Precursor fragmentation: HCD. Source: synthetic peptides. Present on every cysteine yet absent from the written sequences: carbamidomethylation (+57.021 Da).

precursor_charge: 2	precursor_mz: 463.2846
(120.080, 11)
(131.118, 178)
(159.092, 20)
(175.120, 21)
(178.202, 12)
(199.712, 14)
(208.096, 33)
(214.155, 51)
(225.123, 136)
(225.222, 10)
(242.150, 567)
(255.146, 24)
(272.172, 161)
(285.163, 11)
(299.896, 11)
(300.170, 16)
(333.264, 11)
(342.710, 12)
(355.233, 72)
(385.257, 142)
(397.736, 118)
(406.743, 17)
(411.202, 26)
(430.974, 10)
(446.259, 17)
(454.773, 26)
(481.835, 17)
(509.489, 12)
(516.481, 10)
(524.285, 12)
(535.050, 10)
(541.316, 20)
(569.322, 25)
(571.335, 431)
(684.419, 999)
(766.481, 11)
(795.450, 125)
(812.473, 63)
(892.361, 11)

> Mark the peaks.
y1 +R at 175.120; y2 +P at 272.172; y3 +L at 385.257; y4 +W at 571.335; y5 +L at 684.419; y5(2+) at 342.710; y6 +Q at 812.473; y6(2+) at 406.743; b2 +LQ at 242.150; b3 +L at 355.233; b4 +W at 541.316; y2-NH3 at 255.146; y6-NH3 at 795.450; b2-NH3 at 225.123; b4-NH3 at 524.285; a2 at 214.155; prec-NH3(2+) at 454.773; int. LW at 300.170; immonium W at 159.092

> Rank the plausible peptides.
LQLWLPR
Confidence: high, 99%
Alternative assignments: none close

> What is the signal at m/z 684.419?
At m/z 684.419 the ion is y5, which denotes the last 5 residues (LWLPR), charge 1+.

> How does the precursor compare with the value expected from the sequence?
A theoretical m/z of 463.2845 puts the error at +0.1 ppm.

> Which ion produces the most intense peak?
It is y5 at m/z 684.419: the last 5 residues (LWLPR), charge 1+.